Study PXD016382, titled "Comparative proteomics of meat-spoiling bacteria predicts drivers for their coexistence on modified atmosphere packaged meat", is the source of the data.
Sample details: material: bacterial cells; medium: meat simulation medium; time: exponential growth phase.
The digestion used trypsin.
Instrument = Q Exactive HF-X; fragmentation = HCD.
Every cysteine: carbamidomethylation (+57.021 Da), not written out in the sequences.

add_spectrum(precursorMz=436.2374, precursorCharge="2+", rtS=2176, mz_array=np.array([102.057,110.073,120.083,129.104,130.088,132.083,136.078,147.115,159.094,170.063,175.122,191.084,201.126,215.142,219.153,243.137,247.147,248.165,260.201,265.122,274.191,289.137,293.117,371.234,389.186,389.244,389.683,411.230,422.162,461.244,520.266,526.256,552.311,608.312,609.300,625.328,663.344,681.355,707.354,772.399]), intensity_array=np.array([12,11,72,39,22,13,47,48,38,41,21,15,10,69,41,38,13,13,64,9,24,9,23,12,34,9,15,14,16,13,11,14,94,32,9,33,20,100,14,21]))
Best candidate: VFVDYTK
Match confidence: 99%
Modified residues: none
Chemical formula: C42H62N8O12
Calculated monoisotopic mass: 870.4487 Da
Mass error: +13.2 ppm
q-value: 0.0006
Stretches of unproven order: none
Assigned peaks:
m/z 120.08: imm F
m/z 129.10: y1-H2O
m/z 130.09: y1-NH3
m/z 136.08: imm Y
m/z 147.12: y1
m/z 219.15: a2
m/z 247.15: b2
m/z 248.17: y2
m/z 411.23: y3
m/z 461.24: b4
m/z 526.26: y4
m/z 625.33: y5
m/z 707.35: b6-H2O
m/z 772.40: y6